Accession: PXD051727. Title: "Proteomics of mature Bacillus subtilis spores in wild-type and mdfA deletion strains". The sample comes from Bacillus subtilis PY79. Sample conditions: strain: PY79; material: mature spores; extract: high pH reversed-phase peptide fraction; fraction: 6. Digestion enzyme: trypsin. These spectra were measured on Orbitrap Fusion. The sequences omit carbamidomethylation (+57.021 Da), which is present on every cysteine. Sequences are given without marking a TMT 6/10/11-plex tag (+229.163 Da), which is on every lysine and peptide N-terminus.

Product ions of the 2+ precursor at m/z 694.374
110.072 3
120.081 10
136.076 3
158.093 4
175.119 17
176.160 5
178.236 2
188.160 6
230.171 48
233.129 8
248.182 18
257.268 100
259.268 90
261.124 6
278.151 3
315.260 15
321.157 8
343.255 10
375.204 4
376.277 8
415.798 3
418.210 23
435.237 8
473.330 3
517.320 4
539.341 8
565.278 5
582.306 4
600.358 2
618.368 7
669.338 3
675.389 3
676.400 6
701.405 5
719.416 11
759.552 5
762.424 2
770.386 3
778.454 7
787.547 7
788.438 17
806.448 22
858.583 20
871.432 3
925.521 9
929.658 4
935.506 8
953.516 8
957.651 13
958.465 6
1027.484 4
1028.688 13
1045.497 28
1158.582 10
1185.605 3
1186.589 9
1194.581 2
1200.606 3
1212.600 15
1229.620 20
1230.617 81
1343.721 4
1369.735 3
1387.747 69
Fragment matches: 175.12 = y1 +R | 435.24 = y3 +PY | 582.31 = y4 +F | 669.34 = y5 +S | 770.39 = y6 +T | 871.43 = y7 +T | 958.47 = y8 +S | 1045.50 = y9 +S | 343.26 = b1 +I | 517.32 = b3 +SS | 618.37 = b4 +T | 719.42 = b5 +T | 806.45 = b6 +S | 953.52 = b7 +F | 158.09 = y1-NH3 | 321.16 = y2-NH3 | 418.21 = y3-NH3 | 565.28 = y4-NH3 | 1027.48 = y9-H2O | 600.36 = b4-H2O | 701.41 = b5-H2O | 788.44 = b6-H2O | 935.51 = b7-H2O | 315.26 = a1 | 778.45 = a6 | 925.52 = a7 | 1387.75 = p | 120.08 = imm(F) | 136.08 = imm(Y) | 230.17 = whole tag
Best candidate: ISSTTSFPYR - 99%
Chemical formula: C60[13C]4H99N14[15N]O19
Monoisotopic mass: 1386.7346 Da
Intensity explained: 43%
Bond coverage: 8 of 9
Source protein: Extracellular metalloprotease (mpr, P39790)
Protein positions: 104-113
Taxon: Bacillus subtilis
Measured neutral mass: 1386.733 Da
Stretches of unproven order: P8-Y9